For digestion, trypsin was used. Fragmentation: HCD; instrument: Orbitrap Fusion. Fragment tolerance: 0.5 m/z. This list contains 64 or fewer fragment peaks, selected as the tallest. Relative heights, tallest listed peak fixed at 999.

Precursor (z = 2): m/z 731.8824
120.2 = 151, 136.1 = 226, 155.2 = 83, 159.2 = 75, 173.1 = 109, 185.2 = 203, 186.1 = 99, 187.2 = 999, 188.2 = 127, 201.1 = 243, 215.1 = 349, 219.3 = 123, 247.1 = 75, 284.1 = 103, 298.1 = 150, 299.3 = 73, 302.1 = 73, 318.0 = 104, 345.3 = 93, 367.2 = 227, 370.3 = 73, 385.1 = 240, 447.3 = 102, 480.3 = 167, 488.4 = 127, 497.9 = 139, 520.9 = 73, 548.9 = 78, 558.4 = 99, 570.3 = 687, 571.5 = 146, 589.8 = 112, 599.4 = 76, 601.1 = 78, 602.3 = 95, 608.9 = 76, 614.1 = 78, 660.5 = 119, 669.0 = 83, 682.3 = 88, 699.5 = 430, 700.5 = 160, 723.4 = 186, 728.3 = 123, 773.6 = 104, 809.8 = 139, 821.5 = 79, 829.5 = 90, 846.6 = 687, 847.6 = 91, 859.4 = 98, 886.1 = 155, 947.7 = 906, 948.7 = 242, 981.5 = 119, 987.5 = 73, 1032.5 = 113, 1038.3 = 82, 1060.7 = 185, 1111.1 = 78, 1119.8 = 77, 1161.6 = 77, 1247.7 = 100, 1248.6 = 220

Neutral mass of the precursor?
1461.750 Da, which is the difference m/z − 1.00728 multiplied by 2.

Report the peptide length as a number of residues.
The peptide has 13 residues.

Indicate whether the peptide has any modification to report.
No, nothing to report.

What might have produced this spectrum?
AETTLTFEPQGLR - very strong

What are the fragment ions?
imm. F (120.2) | a2 (173.1) | b2 (201.1) | b3 (302.1) | y3 (345.3) | a5 (488.4) | y5 (570.3) | y5 M+1 (571.5) | b6-H2O (599.4) | y6 (699.5) | y6 M+1 (700.5) | y7-NH3 (829.5) | y7 (846.6) | y7 M+1 (847.6) | y8 (947.7) | y8 M+1 (948.7) | y9 (1060.7) | y10 (1161.6)